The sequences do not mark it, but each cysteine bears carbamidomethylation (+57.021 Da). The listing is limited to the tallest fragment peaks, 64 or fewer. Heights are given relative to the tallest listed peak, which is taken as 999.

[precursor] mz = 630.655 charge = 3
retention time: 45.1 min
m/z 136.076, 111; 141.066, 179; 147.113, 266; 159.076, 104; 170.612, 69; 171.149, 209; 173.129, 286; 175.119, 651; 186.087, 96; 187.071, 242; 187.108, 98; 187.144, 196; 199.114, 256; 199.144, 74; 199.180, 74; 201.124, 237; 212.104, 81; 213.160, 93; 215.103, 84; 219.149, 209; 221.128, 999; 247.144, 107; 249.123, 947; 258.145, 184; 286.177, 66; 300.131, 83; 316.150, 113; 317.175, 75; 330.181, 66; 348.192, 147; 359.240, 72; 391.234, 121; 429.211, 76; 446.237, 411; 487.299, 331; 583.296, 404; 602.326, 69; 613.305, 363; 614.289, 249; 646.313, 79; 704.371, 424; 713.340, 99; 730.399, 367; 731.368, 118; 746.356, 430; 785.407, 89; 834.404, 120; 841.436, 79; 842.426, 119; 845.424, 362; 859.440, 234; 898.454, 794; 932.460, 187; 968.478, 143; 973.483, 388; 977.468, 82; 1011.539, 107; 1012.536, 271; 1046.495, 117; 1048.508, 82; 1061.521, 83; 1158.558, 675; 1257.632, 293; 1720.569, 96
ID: ADVTFVVGQNIYHGNQK, 99%
Formula: C84H128N24O26
Taxon: Schistosoma mansoni
Order not shown by the fragments: A1-D2, V3-V6, G8-Q9, G14-Q16
Peak identities: 147.113 [y1+] | 446.237 [y4+] | 583.296 [y5+] | 746.356 [y6+] | 859.440 [y7+] | 973.483 [y8+] | 1158.558 [y10+] | 1257.632 [y11+] | 187.071 [b2+] | 429.211 [y4-NH3+] | 842.426 [y7-NH3+] | 159.076 [a2+] | 258.145 [a3+] | 300.131 [internal-GQN] | 316.150 [internal-DVT] | 330.181 [internal-VTF-H2O] | 348.192 [internal-VTF] | 136.076 [Imm-Y]

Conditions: The sample is from Schistosoma mansoni. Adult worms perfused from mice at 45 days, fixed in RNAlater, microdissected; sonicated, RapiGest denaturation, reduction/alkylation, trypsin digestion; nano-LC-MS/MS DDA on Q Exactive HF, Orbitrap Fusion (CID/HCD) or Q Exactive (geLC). Experimental condition: material: esophageal fragment; time: adult, 45 days after mouse infection. The peptides result from digestion with trypsin.